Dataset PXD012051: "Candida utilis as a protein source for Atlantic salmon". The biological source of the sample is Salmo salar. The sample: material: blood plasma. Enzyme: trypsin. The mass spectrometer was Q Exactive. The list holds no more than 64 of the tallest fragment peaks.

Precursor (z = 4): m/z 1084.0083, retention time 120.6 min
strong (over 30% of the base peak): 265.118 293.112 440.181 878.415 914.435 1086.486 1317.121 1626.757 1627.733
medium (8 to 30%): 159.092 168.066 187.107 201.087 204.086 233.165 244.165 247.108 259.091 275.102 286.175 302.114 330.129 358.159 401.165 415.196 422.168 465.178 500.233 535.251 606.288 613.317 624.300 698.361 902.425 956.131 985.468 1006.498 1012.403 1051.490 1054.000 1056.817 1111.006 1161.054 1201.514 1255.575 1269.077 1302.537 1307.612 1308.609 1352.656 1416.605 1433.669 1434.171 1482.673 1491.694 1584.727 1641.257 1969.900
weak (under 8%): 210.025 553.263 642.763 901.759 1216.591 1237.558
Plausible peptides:
1) EYFIAAEEVLWDYAPSQVN(+0.98)HGTGKPLNTDGDSETFFQR | 85%
2) EYFIAAEEVLWDYAPSQ(+0.98)VNHGTGKPLNTDGDSETFFQR | 15%
The fragments leave the site open.
Modified residues: deamidation on N19
Chemical formula: C195H278N48O65
Calculated monoisotopic mass: 4331.9924 Da
Precursor error: +2.7 ppm
Measured neutral mass: 4332.004 Da
Fragment matches, taking the likeliest candidate: 159.092 -> immonium W, 201.087 -> internal AE, 259.091 -> internal EE, 265.118 -> a2, 275.102 -> b2-H2O, 293.112 -> b2, 302.114 -> internal WD, 330.129 -> internal AEE, 358.159 -> internal EEV, 401.165 -> internal AAEE, 415.196 -> internal LWD, 422.168 -> b3-H2O, 440.181 -> b3, 465.178 -> internal WDY, 535.251 -> b4-H2O, 553.263 -> b4, 606.288 -> b5-H2O, 624.300 -> b5, 698.361 -> y5, 878.415 -> y24+++, 914.435 -> y7, 985.468 -> y18++, 1054.000 -> y19++, 1056.817 -> y28+++, 1086.486 -> y9, 1161.054 -> y21++, 1201.514 -> y10, 1302.537 -> y11, 1308.609 -> y24-NH3++, 1317.121 -> y24++, 1352.656 -> y25++, 1416.605 -> y12, 1434.171 -> y26++, 1482.673 -> y27-H2O++, 1491.694 -> y27++, 1584.727 -> y28++, 1626.757 -> y14, 1641.257 -> y29++, 1969.900 -> y18